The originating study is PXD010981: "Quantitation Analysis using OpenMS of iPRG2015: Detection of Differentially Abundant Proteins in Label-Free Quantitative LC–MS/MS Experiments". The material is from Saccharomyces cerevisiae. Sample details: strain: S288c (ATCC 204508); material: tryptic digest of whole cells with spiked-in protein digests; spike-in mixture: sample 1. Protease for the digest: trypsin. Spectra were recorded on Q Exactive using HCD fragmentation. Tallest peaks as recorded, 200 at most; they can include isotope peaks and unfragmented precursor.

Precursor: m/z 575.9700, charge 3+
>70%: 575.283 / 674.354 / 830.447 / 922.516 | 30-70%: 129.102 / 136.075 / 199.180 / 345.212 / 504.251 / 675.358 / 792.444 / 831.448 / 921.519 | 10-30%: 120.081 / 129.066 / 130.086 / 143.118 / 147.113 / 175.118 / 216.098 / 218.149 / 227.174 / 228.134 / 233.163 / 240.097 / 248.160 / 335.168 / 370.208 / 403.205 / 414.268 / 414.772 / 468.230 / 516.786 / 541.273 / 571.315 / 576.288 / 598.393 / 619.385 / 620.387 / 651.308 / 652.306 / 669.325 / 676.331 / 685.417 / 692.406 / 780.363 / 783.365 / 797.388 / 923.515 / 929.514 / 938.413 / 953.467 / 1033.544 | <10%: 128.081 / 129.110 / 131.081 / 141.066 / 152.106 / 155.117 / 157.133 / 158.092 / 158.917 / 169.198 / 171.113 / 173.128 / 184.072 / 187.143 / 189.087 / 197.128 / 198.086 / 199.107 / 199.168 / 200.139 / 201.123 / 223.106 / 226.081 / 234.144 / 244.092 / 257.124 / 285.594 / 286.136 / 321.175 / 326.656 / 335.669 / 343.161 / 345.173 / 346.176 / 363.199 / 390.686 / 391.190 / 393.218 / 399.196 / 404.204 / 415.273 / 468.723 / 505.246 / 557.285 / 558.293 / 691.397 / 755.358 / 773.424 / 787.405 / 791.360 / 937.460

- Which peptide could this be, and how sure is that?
  QQLGNQQVGVVATGNGR - firm, 99%

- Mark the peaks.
  - 175.12: y1
- 403.21: y4
- 504.25: y5
- 674.35: y7
- 773.42: y8
- 830.45: y9
- 929.51: y10
- 257.12: b2
- 370.21: b3
- 541.27: b5
- 669.33: b6
- 797.39: b7
- 158.09: y1-17
- 240.10: b2-17
- 652.31: b6-17
- 780.36: b7-17
- 675.36: y7 M+1
- 831.45: y9 M+1

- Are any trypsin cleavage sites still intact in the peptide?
  None were missed.

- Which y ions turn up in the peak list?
  y1, y4, y5, y7, y8, y9 and y10.

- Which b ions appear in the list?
  b2, b3, b5, b6 and b7.